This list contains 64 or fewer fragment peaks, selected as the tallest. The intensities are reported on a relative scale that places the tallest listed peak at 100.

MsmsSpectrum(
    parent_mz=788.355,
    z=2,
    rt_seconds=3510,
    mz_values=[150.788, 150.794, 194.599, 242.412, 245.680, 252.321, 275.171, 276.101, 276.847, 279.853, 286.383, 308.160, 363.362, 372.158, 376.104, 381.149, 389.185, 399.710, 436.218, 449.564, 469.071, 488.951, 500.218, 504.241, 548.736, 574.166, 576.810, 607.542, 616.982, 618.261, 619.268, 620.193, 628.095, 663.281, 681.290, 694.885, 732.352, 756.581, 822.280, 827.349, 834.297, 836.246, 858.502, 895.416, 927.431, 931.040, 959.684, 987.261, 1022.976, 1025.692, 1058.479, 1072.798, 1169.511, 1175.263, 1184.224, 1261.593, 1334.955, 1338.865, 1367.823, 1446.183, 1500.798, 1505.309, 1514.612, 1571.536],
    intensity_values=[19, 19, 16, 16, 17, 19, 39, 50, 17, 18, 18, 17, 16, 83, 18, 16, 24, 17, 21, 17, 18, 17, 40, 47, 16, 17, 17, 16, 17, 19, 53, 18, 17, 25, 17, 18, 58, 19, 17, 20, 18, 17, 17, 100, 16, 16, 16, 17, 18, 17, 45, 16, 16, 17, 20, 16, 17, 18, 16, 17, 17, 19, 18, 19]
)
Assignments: y(7) 895.416 | b(3)-H2O 372.158 | y(6) 732.352 | y(5) 619.268 | y(4) 504.241 | y(8) 1058.479 | b(4)-H2O 500.218 | y(2) 275.171 | b(5)-H2O 663.281 | LM(ox)Q internal 389.185 | b(5) 681.290 | y(9)-NH3 1169.511
Proposed peptide: ELM(ox)QYYLDNDQK
ID confidence: confident
Also possible: none found
Modifications: oxidation on M3 | Intensity explained: 37% | Backbone bonds with an ion: 6 of 11 | Protein match: phenylalanine--tRNA ligase (CHLRE_13g603900v5, A0A2K3D1B0) | Protein positions: 208-219 | Precursor neutral mass: 1574.695 Da | Order not shown by the fragments: E1-Q4, N9-D10, Q11-K12

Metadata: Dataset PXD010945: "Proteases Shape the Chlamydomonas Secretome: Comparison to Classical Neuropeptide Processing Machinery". Derived from Chlamydomonas reinhardtii. Sample details: material: soluble secretome of mating gametes; extract: SDS-PAGE gel slice, tryptic digest. The digest was prepared with trypsin. MS used: Orbitrap Fusion.